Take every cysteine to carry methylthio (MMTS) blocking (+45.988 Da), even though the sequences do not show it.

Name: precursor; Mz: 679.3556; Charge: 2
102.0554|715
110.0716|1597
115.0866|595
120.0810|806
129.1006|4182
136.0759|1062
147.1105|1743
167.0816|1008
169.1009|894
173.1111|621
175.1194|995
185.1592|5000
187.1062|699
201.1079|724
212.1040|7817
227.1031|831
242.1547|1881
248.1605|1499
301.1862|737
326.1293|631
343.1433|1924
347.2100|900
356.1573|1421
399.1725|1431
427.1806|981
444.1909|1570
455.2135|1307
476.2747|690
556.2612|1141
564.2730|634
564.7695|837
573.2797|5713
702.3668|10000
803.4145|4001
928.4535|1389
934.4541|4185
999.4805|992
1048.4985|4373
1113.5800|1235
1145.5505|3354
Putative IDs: {"LVPNMTPEEVTK": 0.99}
Mods: none; Molecular formula: C59H100N14O20S; Precursor error: +0.5 ppm; Share of listed intensity explained: 69%; Bonds covered: 8 of 11; Precursor neutral mass: 1356.697 Da
Assigned peaks:
102.06	immonium E
129.10	y1-H2O
147.11	y1
212.10	internal PN
227.10	internal PE
248.16	y2
343.14	internal PNM
444.19	internal PNMT
455.21	internal PEEV
476.27	y4
556.26	internal PEEVT
564.27	y10-H2O^2
564.77	y10-NH3^2
573.28	y10^2
702.37	y6
803.41	y7
934.45	y8
1048.50	y9
1145.55	y10

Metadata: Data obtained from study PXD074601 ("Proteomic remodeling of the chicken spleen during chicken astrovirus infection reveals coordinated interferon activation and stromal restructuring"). Source organism: Gallus gallus. enzyme=trypsin. Mass spectrometer used: Q Exactive.